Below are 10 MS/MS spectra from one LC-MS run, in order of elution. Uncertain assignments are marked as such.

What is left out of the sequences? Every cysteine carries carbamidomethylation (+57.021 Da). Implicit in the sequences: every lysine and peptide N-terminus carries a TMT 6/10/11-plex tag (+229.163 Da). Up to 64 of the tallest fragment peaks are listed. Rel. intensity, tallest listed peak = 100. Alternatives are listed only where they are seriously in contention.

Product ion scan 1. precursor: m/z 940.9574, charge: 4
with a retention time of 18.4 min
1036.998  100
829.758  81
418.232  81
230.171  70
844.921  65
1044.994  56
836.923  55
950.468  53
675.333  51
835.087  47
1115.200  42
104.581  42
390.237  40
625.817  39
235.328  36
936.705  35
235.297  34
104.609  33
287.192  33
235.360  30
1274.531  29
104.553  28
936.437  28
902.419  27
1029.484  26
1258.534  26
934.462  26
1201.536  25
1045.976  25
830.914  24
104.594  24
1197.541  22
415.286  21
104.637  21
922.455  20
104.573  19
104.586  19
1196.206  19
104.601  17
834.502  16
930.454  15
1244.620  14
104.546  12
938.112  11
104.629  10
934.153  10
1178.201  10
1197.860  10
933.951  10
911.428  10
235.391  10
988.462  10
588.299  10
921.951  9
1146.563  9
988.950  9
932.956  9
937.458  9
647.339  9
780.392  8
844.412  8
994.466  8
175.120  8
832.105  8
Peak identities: y1 +R 175.12, y8 780.39, y10 +P(ox)G 950.47, y13++ +SGR 625.82, y19++ 911.43, y21++ +GP 988.46, y22++ +P 1037.00, y24+++ +GK 829.76, y31+++ 1029.48, y34+++ +P(ox)GS 1115.20, b1 +G 287.19, b2 +M 418.23, b4 +P(ox)G 588.30, b5 +S 675.33, b8 +P(ox)GG 902.42, b12 1274.53, b14++ +GK 844.92, b16++ +PG 921.95, b28+++ 994.47, y12-NH3 1146.56, a2 390.24, a5 647.34, precursor-H2O++++ 936.44, precursor-NH3++++ 936.71, int. GK 415.29, whole tag 230.17, b16++ isotope 922.46
Candidate sequences:
* GMP(ox)GSP(ox)GGP(ox)GSDGKPGPP(ox)GSQGESGRP(ox)GPP(ox)GPSGPR	0.30

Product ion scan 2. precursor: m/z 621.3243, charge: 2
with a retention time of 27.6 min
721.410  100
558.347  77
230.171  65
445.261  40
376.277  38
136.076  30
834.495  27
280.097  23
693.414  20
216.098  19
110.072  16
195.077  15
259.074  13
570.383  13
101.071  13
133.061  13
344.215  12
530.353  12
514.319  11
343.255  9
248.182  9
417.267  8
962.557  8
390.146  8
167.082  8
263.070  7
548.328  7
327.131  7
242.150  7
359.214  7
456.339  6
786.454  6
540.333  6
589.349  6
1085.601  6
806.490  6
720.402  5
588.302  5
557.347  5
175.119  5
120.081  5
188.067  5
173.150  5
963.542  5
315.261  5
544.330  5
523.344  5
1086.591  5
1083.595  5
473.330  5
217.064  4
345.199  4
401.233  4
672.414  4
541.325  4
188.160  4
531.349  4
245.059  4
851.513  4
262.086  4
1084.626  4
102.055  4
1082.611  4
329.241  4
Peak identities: y1 +N 133.06, y2 +M(ox) 280.10, b1 +N 344.22, b2 +T 445.26, b3 +L 558.35, b4 +Y 721.41, b5 +L 834.50, b6 +Q 962.56, y2-CH4SO 216.10, y2-H2O 262.09, y2-NH3 263.07, y3-H2O 390.15, b3-H2O 540.33, b3-NH3 541.33, a2 417.27, a3 530.35, a4 693.41, int. LQ 242.15, Q immonium 101.07, Y immonium 136.08, whole tag 230.17
Candidate sequences:
* NTLYLQM(ox)N	0.99
PTMs: oxidation on M7
Precursor mass error: +1.3 ppm
Backbone bonds with an ion: 7 of 7

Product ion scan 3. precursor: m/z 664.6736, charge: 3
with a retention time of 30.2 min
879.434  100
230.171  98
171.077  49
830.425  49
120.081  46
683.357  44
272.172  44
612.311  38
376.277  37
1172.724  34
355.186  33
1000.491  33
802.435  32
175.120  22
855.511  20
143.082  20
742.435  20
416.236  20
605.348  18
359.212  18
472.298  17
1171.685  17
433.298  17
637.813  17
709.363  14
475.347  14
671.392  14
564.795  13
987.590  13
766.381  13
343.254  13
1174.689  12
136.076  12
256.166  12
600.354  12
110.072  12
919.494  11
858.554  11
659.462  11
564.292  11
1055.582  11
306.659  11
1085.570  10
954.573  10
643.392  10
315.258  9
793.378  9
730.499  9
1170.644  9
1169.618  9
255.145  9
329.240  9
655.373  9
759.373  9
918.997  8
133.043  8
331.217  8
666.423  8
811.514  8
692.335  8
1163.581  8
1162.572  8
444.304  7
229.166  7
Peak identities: y1 +R 175.12, y6 612.31, y6++ 306.66, y7 +P 709.36, y7++ 355.19, y8 +G 766.38, y9 +P(ox) 879.43, b1 +E 359.21, b2 +G 416.24, b5 +PP(ox)G 683.36, b6 +F 830.43, b8 +P(ox)G 1000.49, y7-NH3 692.34, a1 331.22, a6 802.44, F immonium 120.08, whole tag 230.17
Candidate sequences:
* EGPP(ox)GFP(ox)GLP(ox)GPP(ox)GPP(ox)GR	0.60

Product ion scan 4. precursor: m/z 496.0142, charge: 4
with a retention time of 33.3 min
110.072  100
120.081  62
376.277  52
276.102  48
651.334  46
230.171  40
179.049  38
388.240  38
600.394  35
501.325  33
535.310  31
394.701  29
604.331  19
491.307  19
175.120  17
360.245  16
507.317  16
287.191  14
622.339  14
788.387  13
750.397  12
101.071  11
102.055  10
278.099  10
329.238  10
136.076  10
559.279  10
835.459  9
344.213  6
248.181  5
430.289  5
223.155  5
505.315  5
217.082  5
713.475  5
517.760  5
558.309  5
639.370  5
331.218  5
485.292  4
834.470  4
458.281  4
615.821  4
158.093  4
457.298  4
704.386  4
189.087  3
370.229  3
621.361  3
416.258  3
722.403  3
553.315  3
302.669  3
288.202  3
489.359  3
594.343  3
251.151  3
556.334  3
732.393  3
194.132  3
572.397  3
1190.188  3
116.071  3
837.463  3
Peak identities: y1 +K 376.28, y2 +D 491.31, y3 +C 651.33, y4 +H 788.39, y4++ 394.70, y7++ +SEL 559.28, y8++ +L 615.82, b1 +G 287.19, b2 +T 388.24, b3 +F 535.31, b4 +S 622.34, b5 +Q 750.40, b2-H2O 370.23, b4-H2O 604.33, b5-H2O 732.39, a2 360.25, a3 507.32, a4 594.34, a5 722.40, int. SE-CO 189.09, int. SE 217.08, int. LH-CO 223.16, int. LH 251.15, Q immonium 101.07, E immonium 102.06, H immonium 110.07, F immonium 120.08, whole tag 230.17
Candidate sequences:
* GTFSQLSELHCDK via the M+1 peak	0.99
PTMs: only the fixed ones
Backbone bonds with an ion: 10 of 12
Protein match: Hemoglobin subunit delta (HBD, P02042)

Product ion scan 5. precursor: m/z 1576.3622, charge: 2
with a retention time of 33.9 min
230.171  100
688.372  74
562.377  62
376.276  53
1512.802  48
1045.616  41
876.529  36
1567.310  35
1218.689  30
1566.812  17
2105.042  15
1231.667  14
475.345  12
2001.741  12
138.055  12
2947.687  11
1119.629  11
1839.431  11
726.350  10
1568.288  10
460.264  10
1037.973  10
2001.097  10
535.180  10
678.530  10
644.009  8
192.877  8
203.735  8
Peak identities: y1 +K 376.28, y2 +V 475.35, y3 +S 562.38, y6 +NSI 876.53, y8 +QD 1119.63, y9 +V 1218.69, y17 2105.04, y18++ +K 1231.67, b2 +TE 460.26, b4 +ID 688.37, b5 +K 1045.62, precursor-NH3++ 1566.81, whole tag 230.17, precursor-NH3++ isotope 1567.31
Candidate sequences:
* TEIDKPSQMQVTDVQDNSISVK via the M+2 peak	0.90
PTMs: only the fixed ones
Backbone bonds with an ion: 9 of 21
Protein match: Fibronectin (FN1, P02751)

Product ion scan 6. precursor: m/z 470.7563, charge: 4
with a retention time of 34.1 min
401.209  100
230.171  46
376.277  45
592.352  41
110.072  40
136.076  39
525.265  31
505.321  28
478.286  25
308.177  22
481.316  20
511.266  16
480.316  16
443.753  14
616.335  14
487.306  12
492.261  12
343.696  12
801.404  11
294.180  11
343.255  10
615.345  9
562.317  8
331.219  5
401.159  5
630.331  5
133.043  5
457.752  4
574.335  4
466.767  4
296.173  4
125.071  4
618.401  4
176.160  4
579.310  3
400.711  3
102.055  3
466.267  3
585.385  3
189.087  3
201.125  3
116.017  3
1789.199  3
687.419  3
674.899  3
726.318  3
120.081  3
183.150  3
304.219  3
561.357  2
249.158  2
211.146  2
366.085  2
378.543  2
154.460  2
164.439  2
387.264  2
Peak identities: y1 +K 376.28, y2 +E 505.32, y3 +S 592.35, b1 +T 331.22, b2 +F 478.29, b3 +H 615.35, b3++ 308.18, b4++ +A 343.70, b5 +D 801.40, b5++ 401.21, b6++ +I 457.75, y2-H2O 487.31, y3-H2O 574.34, y4-H2O 687.42, int. LS 201.13, E immonium 102.06, H immonium 110.07, F immonium 120.08, C(cam) immonium 133.04, whole tag 230.17
Candidate sequences:
* TFHADICTLSEK	0.99
PTMs: only the fixed ones
Precursor mass error: +2.4 ppm
Backbone bonds with an ion: 9 of 11
Protein match: Albumin (ALB, P02768)

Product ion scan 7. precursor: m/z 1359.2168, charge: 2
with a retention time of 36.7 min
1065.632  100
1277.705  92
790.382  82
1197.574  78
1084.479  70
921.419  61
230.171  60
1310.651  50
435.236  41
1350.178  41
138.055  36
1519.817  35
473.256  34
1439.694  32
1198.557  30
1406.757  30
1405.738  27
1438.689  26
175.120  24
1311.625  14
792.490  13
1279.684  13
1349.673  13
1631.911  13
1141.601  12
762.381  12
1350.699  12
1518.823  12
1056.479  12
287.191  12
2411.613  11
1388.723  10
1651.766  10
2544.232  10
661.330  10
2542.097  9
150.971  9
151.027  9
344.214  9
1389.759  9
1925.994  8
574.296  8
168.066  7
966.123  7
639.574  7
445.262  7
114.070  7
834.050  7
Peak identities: y1 +R 175.12, y3 +PY 435.24, y4 +K 792.49, y7 +SSV 1065.63, y9 +PD 1277.71, y10 +Q 1405.74, y11 +I 1518.82, y12 +L 1631.91, b1 +G 287.19, b2 +G 344.21, b3 +E 473.26, b4 +T 574.30, b5 +S 661.33, b6 +E 790.38, b7 +M 921.42, b8 +Y 1084.48, b9 +L 1197.57, b10 +I 1310.65, b11 +Q 1438.69, y10-NH3 1388.72, a3 445.26, a6 762.38, a8 1056.48, precursor-NH3++ 1349.67, whole tag 230.17, precursor-NH3++ isotope 1350.18, b11 isotope 1439.69, y11 isotope 1519.82
Candidate sequences:
* GGETSEMYLIQPDSSVKPYR via the M+2 peak	0.90
* GGETSEMYLIQ(deam)PDSSVKPYR via the M+1 peak	0.05
The 1 Da shift has two readings: isotope or deamidation.
PTMs: only the fixed ones
Backbone bonds with an ion: 15 of 19
Protein match: Fibrinogen beta chain (FGB, P02675)

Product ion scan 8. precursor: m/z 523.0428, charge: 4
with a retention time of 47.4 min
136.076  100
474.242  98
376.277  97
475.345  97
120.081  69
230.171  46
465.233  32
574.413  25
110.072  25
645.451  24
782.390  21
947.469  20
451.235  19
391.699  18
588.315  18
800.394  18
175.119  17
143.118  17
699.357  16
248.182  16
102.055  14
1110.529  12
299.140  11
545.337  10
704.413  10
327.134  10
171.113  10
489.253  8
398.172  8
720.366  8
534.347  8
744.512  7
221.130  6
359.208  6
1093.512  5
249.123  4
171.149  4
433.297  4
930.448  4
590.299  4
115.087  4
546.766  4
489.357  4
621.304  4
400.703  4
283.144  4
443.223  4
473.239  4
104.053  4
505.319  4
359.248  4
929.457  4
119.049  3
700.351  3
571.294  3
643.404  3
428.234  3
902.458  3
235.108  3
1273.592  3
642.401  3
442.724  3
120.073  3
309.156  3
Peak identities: y1 +K 376.28, y2 +V 475.35, y3 +V 574.41, y4 +A 645.45, y5 +V 744.51, b1 +E 359.21, b2 +D 474.24, b3 +P 571.29, b4 +Q 699.36, b5 +T 800.39, b6 +F 947.47, b7 +Y 1110.53, b8 +Y 1273.59, y1-NH3 359.25, b5-H2O 782.39, b6-H2O 929.46, b6-NH3 930.45, b7-NH3 1093.51, int. AV-CO 143.12, int. AV 171.11, int. TF-CO 221.13, int. YA 235.11, int. TF 249.12, int. YY-CO 299.14, int. YY 327.13, int. YYA 398.17, E immonium 102.06, F immonium 120.08, Y immonium 136.08, whole tag 230.17
Candidate sequences:
* EDPQTFYYAVAVVK via the M+1 peak	0.99
PTMs: only the fixed ones
Backbone bonds with an ion: 13 of 13
Protein match: Serotransferrin (TF, P02787)

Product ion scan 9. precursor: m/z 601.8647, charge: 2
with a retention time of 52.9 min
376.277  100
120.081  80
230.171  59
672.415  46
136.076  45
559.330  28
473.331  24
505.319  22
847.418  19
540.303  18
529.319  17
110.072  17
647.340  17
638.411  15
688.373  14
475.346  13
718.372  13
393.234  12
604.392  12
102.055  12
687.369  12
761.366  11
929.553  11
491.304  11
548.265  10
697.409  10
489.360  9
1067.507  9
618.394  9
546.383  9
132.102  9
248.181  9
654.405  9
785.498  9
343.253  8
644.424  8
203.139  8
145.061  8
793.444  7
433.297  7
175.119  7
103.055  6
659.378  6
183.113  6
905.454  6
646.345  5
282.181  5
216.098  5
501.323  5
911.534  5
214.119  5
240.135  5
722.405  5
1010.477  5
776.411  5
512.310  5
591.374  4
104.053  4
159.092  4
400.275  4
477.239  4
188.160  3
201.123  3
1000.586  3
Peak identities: y1 +L 132.10, y2 +A 203.14, b1 +L 343.25, b3 +ES 559.33, b4 +I 672.42, b5 +I 785.50, b7 +SG 929.55, b8 +A 1000.59, b4-H2O 654.41, b7-H2O 911.53, a4 644.42, E immonium 102.06, whole tag 230.17
Candidate sequences:
* LESIISGAAL	0.99
PTMs: only the fixed ones
Precursor mass error: +2.3 ppm
Backbone bonds with an ion: 7 of 9

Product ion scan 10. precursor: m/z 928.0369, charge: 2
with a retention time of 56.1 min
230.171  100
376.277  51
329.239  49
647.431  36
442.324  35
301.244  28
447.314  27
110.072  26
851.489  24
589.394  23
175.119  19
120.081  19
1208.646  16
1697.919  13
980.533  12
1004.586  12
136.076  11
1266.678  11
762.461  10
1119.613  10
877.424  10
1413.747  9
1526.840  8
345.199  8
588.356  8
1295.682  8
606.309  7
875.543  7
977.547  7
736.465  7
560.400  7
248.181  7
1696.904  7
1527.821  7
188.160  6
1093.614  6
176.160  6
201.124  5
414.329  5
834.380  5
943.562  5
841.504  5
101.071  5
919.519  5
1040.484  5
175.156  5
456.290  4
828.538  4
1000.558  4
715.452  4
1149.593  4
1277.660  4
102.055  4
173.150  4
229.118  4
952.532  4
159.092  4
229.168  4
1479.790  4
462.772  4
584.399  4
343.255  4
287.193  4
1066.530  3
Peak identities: y1 +K 376.28, y2 +A 447.31, y3 +I 560.40, y4 +S 647.43, y5 +D 762.46, y6 +L 875.54, y7 +E 1004.59, y8 +D 1119.61, y9 +F 1266.68, y10 +F 1413.75, y11 +L 1526.84, b1 +V 329.24, b2 +L 442.32, b3 +F 589.39, b4 +F 736.47, b5 +D 851.49, b6 +E 980.53, b7 +L 1093.61, b8 +D 1208.65, b9 +S 1295.68, b11 +IA 1479.79, b9-H2O 1277.66, a1 301.24, a2 414.33, a6 952.53, precursor-NH3++ 919.52, int. SI 201.12, int. LD 229.12, E immonium 102.06, F immonium 120.08, whole tag 230.17
Candidate sequences:
* VLFFDELDSIAK	0.99
PTMs: only the fixed ones
Precursor mass error: +2.6 ppm
Backbone bonds with an ion: 11 of 11
Protein match: Transitional endoplasmic reticulum ATPase (VCP, P55072)

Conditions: The sample is from Homo sapiens. Experimental condition: run type: fraction series; material: synovial tissue; mixed groups: rheumatoid arthritis pools and osteoarthritis pools; extract: high pH reversed-phase peptide fraction. Protease used: trypsin. Tandem mass spectra were obtained on Q Exactive by means of HCD fragmentation.